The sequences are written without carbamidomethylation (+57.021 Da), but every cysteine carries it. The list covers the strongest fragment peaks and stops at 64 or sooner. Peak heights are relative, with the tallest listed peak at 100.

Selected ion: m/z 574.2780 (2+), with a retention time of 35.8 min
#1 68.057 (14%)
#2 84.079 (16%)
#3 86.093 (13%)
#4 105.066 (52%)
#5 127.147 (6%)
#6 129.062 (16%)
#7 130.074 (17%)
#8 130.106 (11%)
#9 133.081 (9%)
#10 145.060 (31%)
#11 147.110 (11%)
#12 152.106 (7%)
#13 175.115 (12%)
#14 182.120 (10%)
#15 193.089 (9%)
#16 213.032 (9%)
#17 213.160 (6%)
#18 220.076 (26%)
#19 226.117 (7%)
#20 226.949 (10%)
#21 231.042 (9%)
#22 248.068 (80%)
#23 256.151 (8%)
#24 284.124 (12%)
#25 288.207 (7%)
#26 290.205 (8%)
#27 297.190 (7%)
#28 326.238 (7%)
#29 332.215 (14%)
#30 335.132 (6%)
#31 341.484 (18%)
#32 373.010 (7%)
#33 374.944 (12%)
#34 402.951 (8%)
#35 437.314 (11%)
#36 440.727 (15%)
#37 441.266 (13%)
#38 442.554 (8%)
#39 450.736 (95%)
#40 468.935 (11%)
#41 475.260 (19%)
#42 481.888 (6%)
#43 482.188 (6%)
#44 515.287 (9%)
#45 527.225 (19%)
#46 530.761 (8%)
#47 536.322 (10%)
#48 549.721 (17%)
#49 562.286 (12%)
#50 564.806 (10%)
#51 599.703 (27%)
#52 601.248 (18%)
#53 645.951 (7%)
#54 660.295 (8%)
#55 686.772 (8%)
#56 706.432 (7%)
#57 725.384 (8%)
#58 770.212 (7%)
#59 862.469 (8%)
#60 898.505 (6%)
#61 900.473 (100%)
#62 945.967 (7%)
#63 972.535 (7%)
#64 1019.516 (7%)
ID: SCPDAESIIR
ID confidence: 90%
Modified residues: only the fixed ones | Molecular formula: C46H78N14O18S | Monoisotopic mass: 1146.5339 Da | Matched intensity: 36% | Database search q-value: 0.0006 | Protein match: Peroxidase (L484_001961, W9SM58) | Location: 44-53 | Measured neutral mass: 1146.541 Da | Residues whose order the peaks leave open: P3-I8
Fragment matches: 86.093: imm(L/I), 175.115: y1, 220.076: a2, 248.068: b2, 284.124: int. PDA, 288.207: y2, 450.736: y8²⁺, 530.761: y9²⁺, 900.473: y8

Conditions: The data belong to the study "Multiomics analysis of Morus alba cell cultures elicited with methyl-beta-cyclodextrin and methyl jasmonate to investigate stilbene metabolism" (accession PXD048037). The sample derives from Morus alba. Sample details: material: suspension culture cells; extract: total protein, phenol extraction, tryptic digest; treatment: control (unelicited); time: 72 h. The sample was digested using trypsin. Fragmentation was carried out by CID, with 6550 iFunnel Q-TOF LC/MS as the instrument.